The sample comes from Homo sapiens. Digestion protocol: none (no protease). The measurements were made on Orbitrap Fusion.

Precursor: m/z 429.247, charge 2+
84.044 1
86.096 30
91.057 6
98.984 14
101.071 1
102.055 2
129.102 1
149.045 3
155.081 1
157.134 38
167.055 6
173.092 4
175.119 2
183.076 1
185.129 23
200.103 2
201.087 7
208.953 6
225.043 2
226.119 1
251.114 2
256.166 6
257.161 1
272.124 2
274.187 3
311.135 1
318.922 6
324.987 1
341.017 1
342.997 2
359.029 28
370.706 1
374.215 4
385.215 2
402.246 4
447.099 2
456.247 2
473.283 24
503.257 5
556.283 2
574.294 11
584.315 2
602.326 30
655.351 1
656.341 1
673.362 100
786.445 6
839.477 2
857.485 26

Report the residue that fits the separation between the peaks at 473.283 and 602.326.
The difference is 129.043, which corresponds to glutamate (E), residue mass 129.043.

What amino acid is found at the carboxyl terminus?
The residue is valine (V).

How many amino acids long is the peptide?
Residue count: 8.

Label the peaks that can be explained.
Imm-E-H2O at 84.044, Imm-L/I at 86.096, Imm-Q at 101.071, Imm-E at 102.055, a2+ at 157.134, AE-CO internal at 173.092, AE-H2O internal at 183.076, b2+ at 185.129, AQ internal at 200.103, AE internal at 201.087, b3+ at 256.166, y2-NH3+ at 257.161, AEA internal at 272.124, y2+ at 274.187, b7++ at 370.706, y3+ at 402.246, b5+ at 456.247, y4+ at 473.283, y5+ at 602.326, y6-H2O+ at 655.351, y6-NH3+ at 656.341, y6+ at 673.362, y7+ at 786.445, prec+ at 857.485

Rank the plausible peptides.
ALAEAQRV (confidence 0.99)